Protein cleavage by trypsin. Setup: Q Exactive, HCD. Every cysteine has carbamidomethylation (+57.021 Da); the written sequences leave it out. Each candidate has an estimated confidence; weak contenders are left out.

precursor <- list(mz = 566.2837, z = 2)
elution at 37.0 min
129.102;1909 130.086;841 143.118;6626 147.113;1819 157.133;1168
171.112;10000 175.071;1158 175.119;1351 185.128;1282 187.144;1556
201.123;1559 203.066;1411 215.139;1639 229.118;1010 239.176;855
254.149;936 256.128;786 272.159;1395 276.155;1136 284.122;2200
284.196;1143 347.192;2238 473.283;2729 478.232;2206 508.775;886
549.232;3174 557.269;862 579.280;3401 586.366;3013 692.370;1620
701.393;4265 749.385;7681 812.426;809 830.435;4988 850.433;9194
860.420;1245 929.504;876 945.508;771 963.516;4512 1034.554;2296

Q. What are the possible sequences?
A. DSVEDIANLR (almost certain)

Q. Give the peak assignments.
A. y7 830.435, y6 701.393, y5 586.366, y4 473.283, b3-18 284.122, b2 203.066, y1 175.119, a2 175.071, y9^2 508.775, y8 929.504, y7-18 812.426